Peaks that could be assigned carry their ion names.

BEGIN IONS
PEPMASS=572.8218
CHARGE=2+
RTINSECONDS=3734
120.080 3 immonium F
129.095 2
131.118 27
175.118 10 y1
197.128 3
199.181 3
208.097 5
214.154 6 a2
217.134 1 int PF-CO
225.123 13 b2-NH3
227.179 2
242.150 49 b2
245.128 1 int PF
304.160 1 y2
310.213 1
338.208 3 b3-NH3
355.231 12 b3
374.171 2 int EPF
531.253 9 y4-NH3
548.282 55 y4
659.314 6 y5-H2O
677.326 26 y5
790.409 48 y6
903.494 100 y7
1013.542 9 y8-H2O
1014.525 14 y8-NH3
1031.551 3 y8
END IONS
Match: LQLLEPFER [99%]
PTMs: none
Molecular formula: C53H85N13O15
Protein match: Aconitate hydratase, mitochondrial (AOXY_G33950, A0AAD8CIW6)
Location: 522-530
Neutral mass: 1143.629 Da
Stretches of unproven order: P6-F7

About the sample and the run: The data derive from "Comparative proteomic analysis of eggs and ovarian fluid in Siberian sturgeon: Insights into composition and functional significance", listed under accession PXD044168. Source organism: Acipenser baerii. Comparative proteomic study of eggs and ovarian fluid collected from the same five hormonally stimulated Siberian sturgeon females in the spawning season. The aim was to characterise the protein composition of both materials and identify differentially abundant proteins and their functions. Protease for the digest: trypsin. Data acquired on Orbitrap Exploris 480.